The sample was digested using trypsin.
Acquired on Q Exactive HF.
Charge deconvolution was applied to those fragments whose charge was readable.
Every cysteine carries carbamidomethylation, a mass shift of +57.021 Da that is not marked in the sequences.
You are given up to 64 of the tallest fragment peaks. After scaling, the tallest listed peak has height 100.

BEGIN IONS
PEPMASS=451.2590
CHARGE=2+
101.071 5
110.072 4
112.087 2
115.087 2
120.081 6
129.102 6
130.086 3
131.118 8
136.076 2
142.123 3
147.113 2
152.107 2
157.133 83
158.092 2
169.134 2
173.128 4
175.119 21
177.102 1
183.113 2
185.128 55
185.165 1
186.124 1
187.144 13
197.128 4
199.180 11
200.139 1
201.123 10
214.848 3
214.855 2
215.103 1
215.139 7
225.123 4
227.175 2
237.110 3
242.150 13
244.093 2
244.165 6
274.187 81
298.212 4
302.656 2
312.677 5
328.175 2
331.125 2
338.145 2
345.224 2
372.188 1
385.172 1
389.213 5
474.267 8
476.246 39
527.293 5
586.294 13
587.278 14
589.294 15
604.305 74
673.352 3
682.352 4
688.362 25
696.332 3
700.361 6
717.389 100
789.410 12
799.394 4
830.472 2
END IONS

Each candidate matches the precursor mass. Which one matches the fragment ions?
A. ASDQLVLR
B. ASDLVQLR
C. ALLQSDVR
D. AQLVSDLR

Candidate C: ALLQSDVR.

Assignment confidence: 99%
Peaks accounted for:
mz,ion
101.071,Q immonium
112.087,R-NH3 immonium
157.133,a2
158.092,y1-NH3
175.119,y1
185.128,b2
199.180,internal LL-CO
215.103,internal DV
227.175,internal LL
242.150,internal LQ
274.187,y2
298.212,b3
302.656,y5 2+
331.125,internal QSD
372.188,y3-NH3
389.213,y3
476.246,y4
586.294,y5-H2O
587.278,y5-NH3
604.305,y5
700.361,y6-NH3
717.389,y6
830.472,y7